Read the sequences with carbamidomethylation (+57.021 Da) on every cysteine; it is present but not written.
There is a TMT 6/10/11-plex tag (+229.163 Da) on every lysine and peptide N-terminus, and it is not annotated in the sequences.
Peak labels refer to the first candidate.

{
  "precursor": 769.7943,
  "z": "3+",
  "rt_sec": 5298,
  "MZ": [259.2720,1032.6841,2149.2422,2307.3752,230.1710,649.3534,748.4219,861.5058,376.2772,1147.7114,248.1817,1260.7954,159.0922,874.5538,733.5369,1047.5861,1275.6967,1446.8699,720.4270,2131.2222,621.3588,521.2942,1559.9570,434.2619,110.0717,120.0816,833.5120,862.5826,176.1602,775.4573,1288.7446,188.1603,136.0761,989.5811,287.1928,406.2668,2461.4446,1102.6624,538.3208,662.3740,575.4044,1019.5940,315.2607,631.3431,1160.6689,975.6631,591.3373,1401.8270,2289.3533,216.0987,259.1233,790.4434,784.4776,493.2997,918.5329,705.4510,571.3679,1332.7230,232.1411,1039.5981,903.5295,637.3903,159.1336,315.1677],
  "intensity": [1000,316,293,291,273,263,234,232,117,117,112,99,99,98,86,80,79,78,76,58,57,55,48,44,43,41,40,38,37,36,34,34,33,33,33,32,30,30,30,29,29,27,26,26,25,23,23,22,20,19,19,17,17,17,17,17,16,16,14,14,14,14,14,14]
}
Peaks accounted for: 120.0816 [imm F], 159.0922 [imm W], 216.0987 [internal SQ], 230.1710 [cleaved tag], 287.1928 [b(1)], 315.1677 [internal SQV], 376.2772 [y(1)], 406.2668 [a(2)], 434.2619 [b(2)], 493.2997 [a(3)], 521.2942 [b(3)], 621.3588 [a(4)], 631.3431 [b(4)-H2O], 649.3534 [b(4)], 720.4270 [a(5)], 733.5369 [y(2)], 748.4219 [b(5)], 833.5120 [a(6)], 861.5058 [b(6)], 862.5826 [y(3)], 975.6631 [y(4)], 1019.5940 [a(7)], 1032.6841 [y(5)], 1047.5861 [b(7)], 1147.7114 [y(6)], 1160.6689 [b(8)], 1260.7954 [y(7)], 1275.6967 [b(9)], 1332.7230 [b(10)], 1446.8699 [y(8)], 1559.9570 [y(9)], 2307.3752 [precursor]
Assignment: GFSQVLWLDGIEKK (very strong, 99%)
Modifications: only the fixed ones
Theoretical neutral mass: 2306.3607 Da
Observed mass: 2306.361 Da
Stretches of unproven order: none

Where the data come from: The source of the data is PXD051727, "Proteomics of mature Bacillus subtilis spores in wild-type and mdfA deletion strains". The sample was prepared from Bacillus subtilis PY79. Sample details: strain: PY79; material: mature spores; extract: high pH reversed-phase peptide fraction; fraction: 7. For digestion, trypsin was used. The instrument used was Orbitrap Fusion.